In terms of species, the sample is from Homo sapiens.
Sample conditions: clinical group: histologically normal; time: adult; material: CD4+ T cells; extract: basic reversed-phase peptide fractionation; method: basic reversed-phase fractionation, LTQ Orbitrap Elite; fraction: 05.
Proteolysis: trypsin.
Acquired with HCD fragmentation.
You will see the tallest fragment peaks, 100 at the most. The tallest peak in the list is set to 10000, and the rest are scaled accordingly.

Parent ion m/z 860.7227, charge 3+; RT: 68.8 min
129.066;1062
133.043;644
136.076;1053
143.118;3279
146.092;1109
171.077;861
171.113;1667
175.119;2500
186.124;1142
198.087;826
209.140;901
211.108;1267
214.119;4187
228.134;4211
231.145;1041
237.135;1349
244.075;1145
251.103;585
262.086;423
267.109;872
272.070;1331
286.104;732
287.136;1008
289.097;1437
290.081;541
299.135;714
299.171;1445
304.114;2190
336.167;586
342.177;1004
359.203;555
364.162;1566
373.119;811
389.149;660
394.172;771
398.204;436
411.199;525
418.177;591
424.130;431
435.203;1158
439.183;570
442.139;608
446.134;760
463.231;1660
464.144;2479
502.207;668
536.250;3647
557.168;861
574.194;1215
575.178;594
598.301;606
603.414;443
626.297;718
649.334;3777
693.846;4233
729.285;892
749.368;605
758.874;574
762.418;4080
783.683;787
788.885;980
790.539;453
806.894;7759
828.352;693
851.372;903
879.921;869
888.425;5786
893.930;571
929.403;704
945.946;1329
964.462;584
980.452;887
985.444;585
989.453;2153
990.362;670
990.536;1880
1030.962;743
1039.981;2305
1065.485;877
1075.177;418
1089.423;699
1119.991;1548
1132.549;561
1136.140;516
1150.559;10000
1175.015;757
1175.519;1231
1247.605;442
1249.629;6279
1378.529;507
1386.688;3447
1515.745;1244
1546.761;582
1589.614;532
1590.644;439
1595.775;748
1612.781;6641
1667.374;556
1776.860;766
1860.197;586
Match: [+43.0058]-AVQC[+57.0215]TSDYPEHVC[+57.0215]EVLLTMER - 0.99
Formula: C107H170N30O38S3
Calculated monoisotopic mass: 2579.1454 Da
Intensity explained: 72%
Backbone bonds with an ion: 16 of 20
Source protein: Spliceosome associated factor 3, U4/U6 recycling protein (SART3, Q15020)
Position in protein: 534-554
Species: Homo sapiens
Observed mass: 2579.146 Da
Order taken from the database: A1-V2, P9-E10, E14-V15, M19-E20
Matched peaks: 133.043: immonium C(cam) | 136.076: immonium Y | 175.119: y1 | 186.124: a2 | 209.140: HV-CO internal | 214.119: b2 | 228.134: VQ internal | 237.135: HV internal | 244.075: C[+57.0215]T-H2O internal | 262.086: C[+57.0215]T internal | 267.109: EH internal | 272.070: C[+57.0215]E-H2O internal | 286.104: TSD-H2O internal | 287.136: y2-NH3 | 289.097: QC[+57.0215] internal | 290.081: C[+57.0215]E internal | 304.114: TSD internal | 342.177: b3 | 364.162: PEH internal | 389.149: VC[+57.0215]E internal | 418.177: y3-NH3 | 435.203: y3 | 463.231: PEHV internal | 464.144: C[+57.0215]TSD internal | 502.207: b4 | 536.250: y4 | 649.334: y5 | 693.846: y11^2 | 749.368: y12-H2O^2 | 762.418: y6 | 806.894: y13^2 | 879.921: y14-NH3^2 | 888.425: y14^2 | 945.946: y15^2 | 980.452: y16-H2O^2 | 989.453: y16^2 | 990.536: y8 | 1039.981: y17^2 | 1119.991: y18^2 | 1132.549: y9-H2O | 1150.559: y9 | 1175.015: y19-H2O^2 | 1175.519: y19-NH3^2 | 1249.629: y10 | 1386.688: y11 | 1590.644: b13 | 1612.781: y13